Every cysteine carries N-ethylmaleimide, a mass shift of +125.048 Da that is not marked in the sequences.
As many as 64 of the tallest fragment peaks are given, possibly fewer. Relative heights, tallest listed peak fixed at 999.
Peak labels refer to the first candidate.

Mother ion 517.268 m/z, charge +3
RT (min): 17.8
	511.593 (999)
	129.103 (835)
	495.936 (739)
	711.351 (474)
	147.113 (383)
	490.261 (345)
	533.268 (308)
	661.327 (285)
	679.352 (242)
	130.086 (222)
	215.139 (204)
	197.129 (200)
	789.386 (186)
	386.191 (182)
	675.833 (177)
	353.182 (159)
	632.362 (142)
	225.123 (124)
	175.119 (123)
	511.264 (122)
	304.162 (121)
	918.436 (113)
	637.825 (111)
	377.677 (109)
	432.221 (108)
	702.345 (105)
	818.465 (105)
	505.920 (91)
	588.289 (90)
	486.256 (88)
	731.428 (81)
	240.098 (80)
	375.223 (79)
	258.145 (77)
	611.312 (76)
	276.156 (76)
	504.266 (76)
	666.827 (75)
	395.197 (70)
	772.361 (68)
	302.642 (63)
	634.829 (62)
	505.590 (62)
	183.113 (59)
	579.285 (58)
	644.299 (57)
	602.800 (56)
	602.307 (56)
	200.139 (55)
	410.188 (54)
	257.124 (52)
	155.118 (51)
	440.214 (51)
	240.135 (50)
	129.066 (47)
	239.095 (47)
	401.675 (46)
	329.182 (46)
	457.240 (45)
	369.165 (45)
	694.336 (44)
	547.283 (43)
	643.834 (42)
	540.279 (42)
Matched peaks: 129.103 (y1-H2O), 130.086 (y1-NH3), 147.113 (y1), 183.113 (b2-NH3), 200.139 (b2), 258.145 (y2-H2O), 276.156 (y2), 302.642 (b5++), 329.182 (b3), 375.223 (y3), 401.675 (b7-NH3++), 410.188 (b7++), 440.214 (b4-NH3), 457.240 (b4), 486.256 (y4-H2O), 495.936 (precursor-CH4SO+++), 504.266 (y4), 511.264 (precursor-H2O+++), 511.593 (precursor-NH3+++), 540.279 (b5-CH4SO), 547.283 (y9++), 579.285 (b10-H2O++), 588.289 (b10++), 602.307 (y10-H2O++), 602.800 (y10-NH3++), 611.312 (y10++), 632.362 (y5), 637.825 (b11++), 643.834 (y11-CH4SO++), 666.827 (y11-H2O++), 675.833 (y11++), 679.352 (y12-CH4SO++), 702.345 (b12++), 711.351 (y12++), 731.428 (y6), 818.465 (y7), 918.436 (b8)
Call: KAEQM[+15.9949]QSVKEVEK, probability 0.99
Matched intensity: 65%
Cleavages seen: 12 of 12
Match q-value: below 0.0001
Precursor neutral mass: 1548.782 Da
Residues whose order the peaks leave open: none

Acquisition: Sample origin: Drosophila melanogaster. The protease used was trypsin. Tandem mass spectra were obtained on Q Exactive Plus by means of HCD fragmentation.